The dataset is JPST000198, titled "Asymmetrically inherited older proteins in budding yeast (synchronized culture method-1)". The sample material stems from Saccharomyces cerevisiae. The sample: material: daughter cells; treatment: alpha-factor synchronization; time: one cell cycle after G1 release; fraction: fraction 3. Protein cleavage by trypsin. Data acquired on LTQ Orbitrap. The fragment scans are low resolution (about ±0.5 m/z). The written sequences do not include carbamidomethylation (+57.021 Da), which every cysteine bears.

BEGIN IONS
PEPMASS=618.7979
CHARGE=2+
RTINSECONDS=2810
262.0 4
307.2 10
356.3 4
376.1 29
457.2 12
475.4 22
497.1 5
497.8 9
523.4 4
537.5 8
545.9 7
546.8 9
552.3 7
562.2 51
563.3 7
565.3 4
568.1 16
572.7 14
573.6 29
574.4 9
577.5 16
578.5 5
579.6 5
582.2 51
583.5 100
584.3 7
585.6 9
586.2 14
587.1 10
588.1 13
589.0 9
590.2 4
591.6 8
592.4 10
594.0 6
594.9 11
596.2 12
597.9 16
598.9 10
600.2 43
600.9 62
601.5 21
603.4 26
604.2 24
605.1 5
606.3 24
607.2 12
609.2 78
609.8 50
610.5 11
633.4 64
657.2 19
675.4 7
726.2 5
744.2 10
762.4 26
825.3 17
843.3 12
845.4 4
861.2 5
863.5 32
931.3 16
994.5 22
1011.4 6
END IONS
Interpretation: EIMTEASVNSR (near certain)
Formula: C49H85N15O20S
Error: -0.3 ppm
Matched intensity: 33%
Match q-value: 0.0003
Protein match: SET domain-containing protein 3 (SET3, P36124)
Stretches of unproven order: E1-I2, T4-E5, S7-V8, S10-R11
Fragment ions: 262.0: y2+ | 376.1: y3+ | 562.2: y5+ | 633.4: y6+ | 863.5: y8+ | 994.5: y9+ | 497.8: y9++ | 675.4: b6+ | 845.4: y8-H2O+ | 356.3: b3-H2O+ | 457.2: b4-H2O+ | 586.2: b5-H2O+ | 657.2: b6-H2O+ | 843.3: b8-H2O+ | 475.4: y4+ or b4+ | 762.4: y7+ or b7+ | 609.8: prec-H2O++ | 563.3: y5+ isotope